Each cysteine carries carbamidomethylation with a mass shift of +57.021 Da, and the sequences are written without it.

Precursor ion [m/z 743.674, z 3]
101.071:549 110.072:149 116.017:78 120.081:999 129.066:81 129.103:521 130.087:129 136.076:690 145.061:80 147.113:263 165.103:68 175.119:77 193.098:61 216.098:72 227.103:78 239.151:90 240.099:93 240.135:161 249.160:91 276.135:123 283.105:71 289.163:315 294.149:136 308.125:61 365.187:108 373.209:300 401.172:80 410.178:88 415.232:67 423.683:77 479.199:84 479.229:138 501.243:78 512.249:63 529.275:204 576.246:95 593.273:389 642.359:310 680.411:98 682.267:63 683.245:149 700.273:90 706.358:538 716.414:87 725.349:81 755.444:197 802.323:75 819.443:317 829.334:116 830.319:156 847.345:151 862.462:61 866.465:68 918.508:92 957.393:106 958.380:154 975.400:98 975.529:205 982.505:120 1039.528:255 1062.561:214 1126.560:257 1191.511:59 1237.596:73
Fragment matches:
mz,ion
147.113,y1 +K
294.149,y2 +M[+15.9949]
365.187,y3 +A
479.229,y4 +N
593.273,y5 +N
706.358,y6 +L
819.443,y7 +L
982.505,y8 +Y
1039.528,y9 +G
1126.560,y10 +S
240.135,b2 +[-17.0265]-QK
700.273,b6
847.345,b7 +F
975.400,b8 +Q
129.103,y1-18
130.087,y1-17
415.232,y4-64
529.275,y5-64
576.246,y5-17
642.359,y6-64
755.444,y7-64
918.508,y8-64
975.529,y9-64
1062.561,y10-64
1237.596,y11-17
682.267,b6-18
683.245,b6-17
829.334,b7-18
830.319,b7-17
957.393,b8-18
958.380,b8-17
479.199,b8-18^2
145.061,SG internal
216.098,QS internal
276.135,FQ internal
308.125,SGY internal
101.071,imm Q
120.081,imm F
136.076,imm Y
Call: [-17.0265]-QKENGCFQQSGYLLNNAM[+15.9949]K (99%)
PTMs: cyclisation to pyroglutamate on the N-terminus and oxidation on M18 | Elemental formula: C94H145N27O32S2 | Backbone bonds with an ion: 14 of 18 | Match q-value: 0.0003 | Source protein: Pregnancy zone protein (Pzp, Q61838) | Residues: 1087-1105 | Measured neutral mass: 2228.000 Da | Residues whose order the peaks leave open: Q1-K2, E3-C6

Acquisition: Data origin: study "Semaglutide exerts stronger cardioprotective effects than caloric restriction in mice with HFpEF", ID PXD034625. Taxonomy: Mus musculus. Recorded for this sample: material: blood plasma. The digest was prepared with trypsin. MS/MS fragmentation: HCD.